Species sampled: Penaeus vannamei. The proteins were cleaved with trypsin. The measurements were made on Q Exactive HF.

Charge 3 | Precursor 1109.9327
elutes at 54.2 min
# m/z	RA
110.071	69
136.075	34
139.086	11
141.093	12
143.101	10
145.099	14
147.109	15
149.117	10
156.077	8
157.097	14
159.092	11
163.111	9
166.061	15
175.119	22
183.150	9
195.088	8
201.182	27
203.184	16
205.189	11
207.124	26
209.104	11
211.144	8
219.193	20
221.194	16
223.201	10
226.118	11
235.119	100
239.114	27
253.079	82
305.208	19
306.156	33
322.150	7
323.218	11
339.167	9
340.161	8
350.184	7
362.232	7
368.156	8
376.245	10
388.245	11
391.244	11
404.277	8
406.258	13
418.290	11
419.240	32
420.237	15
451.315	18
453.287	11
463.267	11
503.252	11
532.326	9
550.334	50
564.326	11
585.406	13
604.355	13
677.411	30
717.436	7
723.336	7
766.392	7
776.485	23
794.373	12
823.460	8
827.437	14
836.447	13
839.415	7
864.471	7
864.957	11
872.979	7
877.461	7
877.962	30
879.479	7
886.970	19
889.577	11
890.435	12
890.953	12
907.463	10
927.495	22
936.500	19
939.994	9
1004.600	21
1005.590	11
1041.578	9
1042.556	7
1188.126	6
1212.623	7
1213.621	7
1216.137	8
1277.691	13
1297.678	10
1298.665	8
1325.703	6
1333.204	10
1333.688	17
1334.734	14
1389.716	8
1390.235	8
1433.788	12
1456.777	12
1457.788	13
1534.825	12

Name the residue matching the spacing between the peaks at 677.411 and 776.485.
The step is 99.074; valine (V) has residue mass 99.068 and matches it.

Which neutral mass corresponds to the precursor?
3326.776 Da; that is (m/z − 1.00728) times 3.

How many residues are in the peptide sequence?
29 amino acid residues.

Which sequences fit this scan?
#1 [+304.2054]-TTGIVLDTGDGVTHTVPIYEGYALPHAIL - 99%

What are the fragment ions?
110.07 [immonium H], 136.08 [immonium Y], 306.16 [PHA internal], 322.15 [THT-H2O internal], 340.16 [THT internal], 406.26 [b1], 419.24 [ALPH internal], 453.29 [y4], 503.25 [PIYE internal], 550.33 [y5], 564.33 [b3], 677.41 [b4], 723.34 [PIYEGY internal], 776.49 [b5], 827.44 [b14-H2O^2+], 836.45 [b14^2+], 877.96 [b15-H2O^2+], 886.97 [b15^2+], 889.58 [b6], 927.50 [b16-H2O^2+], 936.50 [b16^2+], 1004.60 [b7], 1041.58 [b18^2+], 1216.14 [b21^2+], 1277.69 [b10], 1297.68 [b22^2+], 1333.20 [b23^2+], 1334.73 [b11], 1389.72 [b24^2+], 1433.79 [b12], 1456.78 [y13], 1457.79 [y13 isotope], 1534.83 [b13]

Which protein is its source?
Actin 1 (C7M84_003043, A0A423TP69), residues 133 to 161 (not unique: other genes encoding it, 7).

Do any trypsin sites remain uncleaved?
Count: 0.

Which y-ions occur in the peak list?
y4, y5 and y13.